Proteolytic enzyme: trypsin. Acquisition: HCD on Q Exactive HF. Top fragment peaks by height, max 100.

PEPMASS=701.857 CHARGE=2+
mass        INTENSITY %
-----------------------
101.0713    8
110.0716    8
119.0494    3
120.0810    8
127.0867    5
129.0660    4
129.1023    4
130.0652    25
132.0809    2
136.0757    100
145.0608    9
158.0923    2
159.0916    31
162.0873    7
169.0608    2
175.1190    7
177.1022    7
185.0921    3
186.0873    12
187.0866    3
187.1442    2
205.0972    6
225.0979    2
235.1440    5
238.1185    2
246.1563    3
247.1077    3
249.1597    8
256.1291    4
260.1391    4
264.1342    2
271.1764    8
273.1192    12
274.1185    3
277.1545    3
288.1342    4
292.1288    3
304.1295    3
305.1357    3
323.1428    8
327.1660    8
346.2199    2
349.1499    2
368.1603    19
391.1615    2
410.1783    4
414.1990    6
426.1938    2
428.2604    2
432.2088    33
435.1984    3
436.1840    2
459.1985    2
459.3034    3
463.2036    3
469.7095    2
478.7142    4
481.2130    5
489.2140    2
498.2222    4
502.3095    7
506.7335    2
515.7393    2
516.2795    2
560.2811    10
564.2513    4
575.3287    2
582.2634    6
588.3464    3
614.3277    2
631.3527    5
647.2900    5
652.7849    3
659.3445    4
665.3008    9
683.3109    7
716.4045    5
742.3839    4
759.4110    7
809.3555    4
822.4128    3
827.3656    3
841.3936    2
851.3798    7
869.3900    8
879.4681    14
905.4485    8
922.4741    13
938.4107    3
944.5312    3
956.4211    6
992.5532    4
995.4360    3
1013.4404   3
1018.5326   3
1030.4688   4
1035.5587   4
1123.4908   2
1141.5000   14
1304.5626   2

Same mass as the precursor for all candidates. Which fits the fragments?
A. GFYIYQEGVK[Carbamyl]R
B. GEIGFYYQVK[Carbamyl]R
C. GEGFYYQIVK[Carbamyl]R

(A)

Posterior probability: 90%
Fragment ions: y1+ (175.12) | y2+ (346.22) | y4+ (502.31) | y5+ (631.35) | y6+ (759.41) | y7+ (922.47) | y8+ (1035.56) | b2+ (205.10) | b3+ (368.16) | y1-NH3+ (158.09) | y3-NH3+ (428.26) | y5-NH3+ (614.33) | y6-NH3+ (742.38) | y7-NH3+ (905.45) | y8-NH3+ (1018.53) | b2-H2O+ (187.09) | a2+ (177.10) | QEGV internal (414.20) | immonium Q (101.07) | immonium F (120.08) | immonium Y (136.08)